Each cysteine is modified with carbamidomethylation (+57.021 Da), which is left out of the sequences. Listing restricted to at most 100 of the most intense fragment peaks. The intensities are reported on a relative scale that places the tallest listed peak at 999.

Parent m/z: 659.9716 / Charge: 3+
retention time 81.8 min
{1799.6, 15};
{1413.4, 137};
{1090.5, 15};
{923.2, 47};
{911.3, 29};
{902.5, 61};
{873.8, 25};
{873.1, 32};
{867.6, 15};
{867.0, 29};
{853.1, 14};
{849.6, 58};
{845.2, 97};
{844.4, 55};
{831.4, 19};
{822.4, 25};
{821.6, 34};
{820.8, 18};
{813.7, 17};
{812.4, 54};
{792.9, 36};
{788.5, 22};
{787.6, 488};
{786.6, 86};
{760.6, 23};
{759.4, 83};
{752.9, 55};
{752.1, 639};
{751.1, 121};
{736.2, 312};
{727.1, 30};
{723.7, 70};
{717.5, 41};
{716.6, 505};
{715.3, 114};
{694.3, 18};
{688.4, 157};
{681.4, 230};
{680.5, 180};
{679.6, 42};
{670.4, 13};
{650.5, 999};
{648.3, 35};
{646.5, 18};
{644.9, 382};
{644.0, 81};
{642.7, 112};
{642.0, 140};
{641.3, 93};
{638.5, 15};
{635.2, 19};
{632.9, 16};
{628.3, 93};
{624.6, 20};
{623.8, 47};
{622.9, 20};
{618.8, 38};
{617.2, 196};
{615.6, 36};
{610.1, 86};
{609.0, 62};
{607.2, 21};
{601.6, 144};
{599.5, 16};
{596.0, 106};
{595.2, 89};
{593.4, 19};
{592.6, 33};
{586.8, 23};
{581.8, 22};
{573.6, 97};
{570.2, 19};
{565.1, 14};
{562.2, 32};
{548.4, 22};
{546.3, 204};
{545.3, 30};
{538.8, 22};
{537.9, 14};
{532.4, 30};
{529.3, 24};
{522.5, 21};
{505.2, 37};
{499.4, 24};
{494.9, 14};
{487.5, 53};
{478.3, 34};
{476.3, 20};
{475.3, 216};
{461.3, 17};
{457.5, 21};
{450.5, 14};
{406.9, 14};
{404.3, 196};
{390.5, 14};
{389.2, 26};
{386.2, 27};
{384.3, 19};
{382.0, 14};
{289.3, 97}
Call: no peptide assigned
Neutral mass: 1976.893 Da

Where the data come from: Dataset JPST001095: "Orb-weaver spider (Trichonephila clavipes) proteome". This sample is of Trichonephila clavipes origin. Experimental condition: material: dragline silk. The sample was digested using trypsin. These spectra were measured on LTQ Orbitrap. Fragment masses are of low resolution, good to about 0.5 m/z.